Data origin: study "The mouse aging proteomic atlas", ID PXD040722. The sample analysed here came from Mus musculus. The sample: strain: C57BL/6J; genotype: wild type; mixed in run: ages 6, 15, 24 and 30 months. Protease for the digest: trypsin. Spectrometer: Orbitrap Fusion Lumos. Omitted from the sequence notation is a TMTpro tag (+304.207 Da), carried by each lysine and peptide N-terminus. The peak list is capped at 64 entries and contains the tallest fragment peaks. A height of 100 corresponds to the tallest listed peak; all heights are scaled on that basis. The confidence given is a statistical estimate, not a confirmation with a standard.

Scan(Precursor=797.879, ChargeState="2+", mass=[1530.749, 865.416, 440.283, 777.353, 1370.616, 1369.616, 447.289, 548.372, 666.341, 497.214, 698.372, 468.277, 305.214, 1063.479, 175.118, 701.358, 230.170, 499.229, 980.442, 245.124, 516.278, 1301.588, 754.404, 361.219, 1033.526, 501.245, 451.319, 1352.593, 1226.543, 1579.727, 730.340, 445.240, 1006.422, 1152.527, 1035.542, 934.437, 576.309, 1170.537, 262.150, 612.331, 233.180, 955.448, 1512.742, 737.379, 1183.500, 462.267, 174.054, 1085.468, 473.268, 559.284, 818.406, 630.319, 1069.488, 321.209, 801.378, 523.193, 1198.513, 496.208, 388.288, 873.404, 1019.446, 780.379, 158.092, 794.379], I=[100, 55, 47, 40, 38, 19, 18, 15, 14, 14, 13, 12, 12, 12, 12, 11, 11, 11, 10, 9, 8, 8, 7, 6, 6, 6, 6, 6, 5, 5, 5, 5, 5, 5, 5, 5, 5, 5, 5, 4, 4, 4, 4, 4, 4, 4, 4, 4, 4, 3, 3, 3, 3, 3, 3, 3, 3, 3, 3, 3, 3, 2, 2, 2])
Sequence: YM[+15.9949]DAW[+31.9898]NTVSR (good, 90%)
Formula: C62[13C]7H104N16[15N]2O23S; Calculated mass: 1593.7418 Da; Cleavages seen: 9 of 9; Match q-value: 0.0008; Source protein: Mitochondrial import inner membrane translocase subunit Tim13 (Timm13, P62075); Position in protein: 73-82; Observed mass: 1593.743 Da
Labelled peaks:
865.416: y7
440.283: a1
777.353: y6-NH3
666.341: b3-CH4SO
468.277: b1
305.214: tag ion
1063.479: y9-CH4SO
175.118: y1
980.442: y8
245.124: y2-NH3
361.219: y3
730.340: b3
445.240: y4-NH3
576.309: y5
1170.537: b7-CH4SO
262.150: y2
955.448: b5-CH4SO
737.379: b4-CH4SO
462.267: y4
559.284: y5-NH3
1069.488: b6-CH4SO
801.378: b4
1019.446: b5
158.092: y1-NH3
794.379: y6